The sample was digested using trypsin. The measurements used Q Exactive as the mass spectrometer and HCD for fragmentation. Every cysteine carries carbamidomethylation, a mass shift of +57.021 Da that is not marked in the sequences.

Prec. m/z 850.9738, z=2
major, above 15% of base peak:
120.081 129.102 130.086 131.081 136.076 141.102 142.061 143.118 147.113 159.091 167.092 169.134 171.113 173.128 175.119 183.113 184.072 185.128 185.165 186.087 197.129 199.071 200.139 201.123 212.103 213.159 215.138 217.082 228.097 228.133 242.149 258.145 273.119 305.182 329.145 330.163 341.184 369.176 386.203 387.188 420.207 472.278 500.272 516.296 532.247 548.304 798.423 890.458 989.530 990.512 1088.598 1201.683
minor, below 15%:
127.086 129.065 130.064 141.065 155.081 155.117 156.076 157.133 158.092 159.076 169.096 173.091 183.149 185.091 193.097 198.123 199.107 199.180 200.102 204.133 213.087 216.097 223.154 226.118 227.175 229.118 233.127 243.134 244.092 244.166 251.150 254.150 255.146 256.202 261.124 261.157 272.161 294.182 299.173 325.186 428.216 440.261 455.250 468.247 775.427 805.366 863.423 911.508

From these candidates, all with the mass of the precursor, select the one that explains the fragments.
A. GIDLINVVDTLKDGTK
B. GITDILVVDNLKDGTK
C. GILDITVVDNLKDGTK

The answer is B, GITDILVVDNLKDGTK.

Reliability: firm
Explained peaks: 129.10 y1-H2O | 130.09 y1-NH3 | 143.12 a2 | 147.11 y1 | 171.11 b2 | 244.17 a3 | 254.15 b3-H2O | 272.16 b3 | 305.18 y3 | 329.15 int(VDN) | 369.18 b4-H2O | 387.19 b4 | 420.21 y4 | 428.22 int(VVDN) | 472.28 a5 | 500.27 b5 | 548.30 y5 | 775.43 y7 | 890.46 y8 | 989.53 y9 | 1088.60 y10 | 1201.68 y11